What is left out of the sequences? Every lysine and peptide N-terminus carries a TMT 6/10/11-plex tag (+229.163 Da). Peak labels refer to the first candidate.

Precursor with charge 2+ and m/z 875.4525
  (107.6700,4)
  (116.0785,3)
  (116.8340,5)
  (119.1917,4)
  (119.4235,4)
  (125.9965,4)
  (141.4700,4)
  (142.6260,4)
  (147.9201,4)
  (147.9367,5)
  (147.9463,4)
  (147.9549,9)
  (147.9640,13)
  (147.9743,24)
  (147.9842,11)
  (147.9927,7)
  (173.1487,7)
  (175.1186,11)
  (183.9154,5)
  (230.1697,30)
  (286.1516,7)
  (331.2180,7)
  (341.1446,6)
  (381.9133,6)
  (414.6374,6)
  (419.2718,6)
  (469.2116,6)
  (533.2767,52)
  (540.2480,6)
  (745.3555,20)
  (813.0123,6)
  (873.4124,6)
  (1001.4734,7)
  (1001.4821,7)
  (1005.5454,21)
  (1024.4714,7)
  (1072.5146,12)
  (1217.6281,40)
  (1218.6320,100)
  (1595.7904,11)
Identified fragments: y1 175.1186, y8 1005.5454, y10 1217.6281, b1 331.2180, b3 533.2767, b5 745.3555, b6 873.4124, b7 1001.4734, b8 1072.5146, y2-NH3 286.1516, internal-PDQ 341.1446, cleaved tag 230.1697
Suggested sequence: TSDPDQQAYLVQR
Probability correct: 0.99
Other candidates: -
PTMs: only the fixed ones
Formula: C72[13C]4H121N20[15N]O26
Calculated mass: 1748.8896 Da
Precursor error: +0.5 ppm
Explained intensity: 43%
Backbone bonds with an ion: 7 of 12
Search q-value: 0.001
Taxon: Canis lupus
Precursor neutral mass: 1748.890 Da
Order not shown by the fragments: S2-D3, P4-D5, Y9-Q12

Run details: Sample organism: Canis lupus familiaris. Recorded for this sample: strain: MDCK-II. Digestion of the proteins employed trypsin. The instrument used was Orbitrap Fusion Lumos.